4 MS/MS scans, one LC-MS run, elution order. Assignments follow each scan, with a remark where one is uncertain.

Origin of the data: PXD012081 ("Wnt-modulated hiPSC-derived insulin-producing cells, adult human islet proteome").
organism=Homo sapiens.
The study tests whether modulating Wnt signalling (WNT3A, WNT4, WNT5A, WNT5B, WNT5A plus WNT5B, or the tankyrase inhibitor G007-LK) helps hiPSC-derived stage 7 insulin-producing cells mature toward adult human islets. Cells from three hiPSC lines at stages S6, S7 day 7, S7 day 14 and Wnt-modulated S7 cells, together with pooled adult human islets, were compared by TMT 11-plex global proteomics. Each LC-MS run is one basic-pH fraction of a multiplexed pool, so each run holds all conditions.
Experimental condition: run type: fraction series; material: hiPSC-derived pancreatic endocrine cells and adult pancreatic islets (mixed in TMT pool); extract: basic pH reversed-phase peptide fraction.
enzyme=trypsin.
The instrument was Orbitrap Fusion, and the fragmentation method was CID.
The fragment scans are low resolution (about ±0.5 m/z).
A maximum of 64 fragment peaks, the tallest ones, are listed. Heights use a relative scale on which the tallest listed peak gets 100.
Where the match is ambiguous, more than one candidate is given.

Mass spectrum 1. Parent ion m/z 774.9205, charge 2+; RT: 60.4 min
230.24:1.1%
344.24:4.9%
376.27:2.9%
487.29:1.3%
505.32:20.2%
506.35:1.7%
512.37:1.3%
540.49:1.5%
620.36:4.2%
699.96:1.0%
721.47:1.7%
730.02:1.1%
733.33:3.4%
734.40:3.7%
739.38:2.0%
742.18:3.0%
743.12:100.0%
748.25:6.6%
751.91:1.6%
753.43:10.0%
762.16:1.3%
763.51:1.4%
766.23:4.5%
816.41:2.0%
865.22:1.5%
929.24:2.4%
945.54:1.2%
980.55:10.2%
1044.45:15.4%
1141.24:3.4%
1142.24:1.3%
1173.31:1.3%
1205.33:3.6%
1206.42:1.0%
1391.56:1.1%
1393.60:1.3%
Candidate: [TMT6plex]-NPVM[Oxidation]ELN[Deamidated]EK[TMT6plex] (prob. 0.98)
Peak identities: y_1 +K[TMT6plex] 376.27, y_2 +E 505.32, y_3 +N[Deamidated] 620.36, y_4 +L 733.33, b_1 +[TMT6plex]-N 344.24, b_5 816.41, b_7 +LN[Deamidated] 1044.45, y_2 isotope 506.35

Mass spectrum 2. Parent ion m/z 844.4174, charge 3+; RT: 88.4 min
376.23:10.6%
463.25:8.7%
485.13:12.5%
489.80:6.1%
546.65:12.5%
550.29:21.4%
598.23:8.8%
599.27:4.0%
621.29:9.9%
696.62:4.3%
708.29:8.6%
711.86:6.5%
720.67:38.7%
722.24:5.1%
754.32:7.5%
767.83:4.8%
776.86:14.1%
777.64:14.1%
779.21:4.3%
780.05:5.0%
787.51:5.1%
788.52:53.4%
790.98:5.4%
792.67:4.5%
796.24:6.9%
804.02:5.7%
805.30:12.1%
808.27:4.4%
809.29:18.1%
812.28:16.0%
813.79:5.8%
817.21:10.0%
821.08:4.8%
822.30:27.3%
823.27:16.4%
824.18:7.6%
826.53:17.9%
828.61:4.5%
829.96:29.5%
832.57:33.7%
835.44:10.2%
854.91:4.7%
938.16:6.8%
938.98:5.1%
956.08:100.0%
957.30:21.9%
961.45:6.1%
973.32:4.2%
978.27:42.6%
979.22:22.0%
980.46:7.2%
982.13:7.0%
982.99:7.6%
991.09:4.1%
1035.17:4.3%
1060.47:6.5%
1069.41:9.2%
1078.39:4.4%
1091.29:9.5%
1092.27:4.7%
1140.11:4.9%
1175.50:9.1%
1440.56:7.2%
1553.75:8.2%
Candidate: [TMT6plex]-M[Oxidation]EDTSFPSGGN[Deamidated]AIGVNSASSK[TMT6plex] (prob. 0.50) / [TMT6plex]-M[Oxidation]EDTSFPSGGNAIGVN[Deamidated]SASSK[TMT6plex] (prob. 0.40)
Same sequence; the site is what is uncertain.
Peak identities (best match): y_1 +K[TMT6plex] 376.23, y_2 +S 463.25, y_3 +S 550.29, y_5 +SA 708.29, y_6 +N 822.30, y_8 +GV 978.27, y_8++ 489.80, y_9 +I 1091.29, y_9++ 546.65, y_13++ 696.62, y_15++ +PS 788.52, b_4 722.24, b_5 +S 809.29, b_12 1440.56, b_12++ 720.67, b_13 +I 1553.75, b_13++ 777.64, y_6-NH3 805.30, y_8-NH3 961.45, b_12-H2O++ 711.86, y_4 or b_3 621.29, y_18++ or b_17++ 956.08, y_6 isotope 823.27, y_8 isotope 979.22, y_9 isotope 1092.27

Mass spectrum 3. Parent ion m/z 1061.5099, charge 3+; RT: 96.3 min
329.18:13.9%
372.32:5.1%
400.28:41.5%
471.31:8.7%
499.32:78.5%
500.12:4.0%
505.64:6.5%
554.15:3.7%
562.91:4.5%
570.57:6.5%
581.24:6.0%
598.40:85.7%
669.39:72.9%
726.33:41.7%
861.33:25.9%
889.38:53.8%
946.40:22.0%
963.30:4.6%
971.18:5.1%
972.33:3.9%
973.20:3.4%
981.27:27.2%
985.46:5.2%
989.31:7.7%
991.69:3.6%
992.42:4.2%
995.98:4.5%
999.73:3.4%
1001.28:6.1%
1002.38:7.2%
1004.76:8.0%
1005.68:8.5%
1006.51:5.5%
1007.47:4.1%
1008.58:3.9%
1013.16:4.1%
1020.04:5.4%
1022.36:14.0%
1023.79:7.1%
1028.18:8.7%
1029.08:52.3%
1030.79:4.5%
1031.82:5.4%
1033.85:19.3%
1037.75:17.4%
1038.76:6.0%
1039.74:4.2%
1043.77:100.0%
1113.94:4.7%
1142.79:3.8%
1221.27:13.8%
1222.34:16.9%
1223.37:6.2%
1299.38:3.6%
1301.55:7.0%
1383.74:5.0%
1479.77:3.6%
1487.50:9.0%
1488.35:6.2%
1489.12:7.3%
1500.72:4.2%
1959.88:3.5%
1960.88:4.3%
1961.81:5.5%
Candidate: [TMT6plex]-HVN[Deamidated]GQDQIVPGLYAC[Carbamidomethyl]GEAAC[Carbamidomethyl]ASVHGANR with an M+1 precursor (prob. 0.50) / none of these (prob. 0.50)
Peak identities: y_5 554.15, y_19++ 981.27, y_20++ +V 1030.79, b_3 +[TMT6plex]-HVN[Deamidated] 581.24, y_4-NH3 400.28, y_20-NH3++ 1022.36, b_7-NH3 992.42

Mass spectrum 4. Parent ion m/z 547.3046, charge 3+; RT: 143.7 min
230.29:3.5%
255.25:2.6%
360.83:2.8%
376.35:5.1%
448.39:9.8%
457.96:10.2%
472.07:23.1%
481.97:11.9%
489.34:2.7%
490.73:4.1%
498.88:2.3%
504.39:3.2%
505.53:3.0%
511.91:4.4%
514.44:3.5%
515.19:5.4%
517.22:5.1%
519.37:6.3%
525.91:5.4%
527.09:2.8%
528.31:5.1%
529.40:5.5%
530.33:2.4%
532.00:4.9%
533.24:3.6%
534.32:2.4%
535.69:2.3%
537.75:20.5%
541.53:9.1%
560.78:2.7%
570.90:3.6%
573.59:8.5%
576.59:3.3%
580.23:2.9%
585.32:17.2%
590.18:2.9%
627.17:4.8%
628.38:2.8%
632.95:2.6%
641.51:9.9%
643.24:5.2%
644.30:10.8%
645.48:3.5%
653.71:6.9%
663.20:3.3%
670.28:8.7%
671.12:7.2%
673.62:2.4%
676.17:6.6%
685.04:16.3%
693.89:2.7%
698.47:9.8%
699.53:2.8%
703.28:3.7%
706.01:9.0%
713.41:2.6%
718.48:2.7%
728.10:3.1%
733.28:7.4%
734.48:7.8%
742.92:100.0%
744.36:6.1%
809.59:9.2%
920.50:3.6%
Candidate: [TMT6plex]-ASGQAFELILSPR plus a sodium ion in place of a proton (+21.982 Da), site not determined (prob. 0.90)
Peak identities: y_5 585.32, y_6 +L 698.47, y_8++ +FE[Cation:Na] 498.88, y_12++ 670.28, b_5 644.30, b_10++ 641.51, b_11++ +S 685.04, y_4 or b_7++ 472.07, precursor-H2O+++ 541.53, b_5 isotope 645.48, y_6 isotope 699.53